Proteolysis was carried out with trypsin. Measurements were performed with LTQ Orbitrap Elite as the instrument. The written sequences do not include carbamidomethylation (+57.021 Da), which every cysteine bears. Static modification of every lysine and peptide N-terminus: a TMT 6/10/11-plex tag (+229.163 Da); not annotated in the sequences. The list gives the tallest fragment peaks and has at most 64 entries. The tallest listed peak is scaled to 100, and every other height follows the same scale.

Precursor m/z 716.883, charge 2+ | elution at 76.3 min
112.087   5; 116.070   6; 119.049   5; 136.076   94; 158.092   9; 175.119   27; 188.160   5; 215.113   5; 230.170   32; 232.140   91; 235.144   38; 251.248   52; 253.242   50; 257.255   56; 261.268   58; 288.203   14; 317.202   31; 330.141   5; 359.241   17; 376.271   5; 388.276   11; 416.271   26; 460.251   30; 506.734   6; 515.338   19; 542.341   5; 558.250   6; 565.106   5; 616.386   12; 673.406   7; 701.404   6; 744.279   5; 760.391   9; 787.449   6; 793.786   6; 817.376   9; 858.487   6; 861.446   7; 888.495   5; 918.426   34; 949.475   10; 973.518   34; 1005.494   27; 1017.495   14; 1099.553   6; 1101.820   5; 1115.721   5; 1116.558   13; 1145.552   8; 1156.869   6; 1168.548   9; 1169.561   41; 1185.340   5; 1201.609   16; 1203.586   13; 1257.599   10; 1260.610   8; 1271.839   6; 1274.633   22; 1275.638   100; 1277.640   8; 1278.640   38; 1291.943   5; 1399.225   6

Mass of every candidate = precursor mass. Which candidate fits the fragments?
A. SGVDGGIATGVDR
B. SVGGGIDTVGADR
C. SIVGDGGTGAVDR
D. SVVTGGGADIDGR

Selected: D, SVVTGGGADIDGR. b and y ions with a match: 3 for A, 5 for B, 6 for C and 15 for D.

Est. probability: 0.99
Identified fragments: {"y2": 232.140, "y10": 918.426, "b9": 973.518, "intact tag": 230.170, "b1": 317.202, "y4": 460.251, "y1": 175.119, "b2": 416.271, "b3": 515.338, "y11": 1017.495, "y12": 1116.558, "b4": 616.386, "a2": 388.276, "y1-NH3": 158.092, "y9": 817.376, "b5": 673.406, "b8": 858.487, "b7": 787.449, "y5-NH3": 558.250, "y2-NH3": 215.113, "y3-NH3": 330.141, "R-NH3 immonium": 112.087}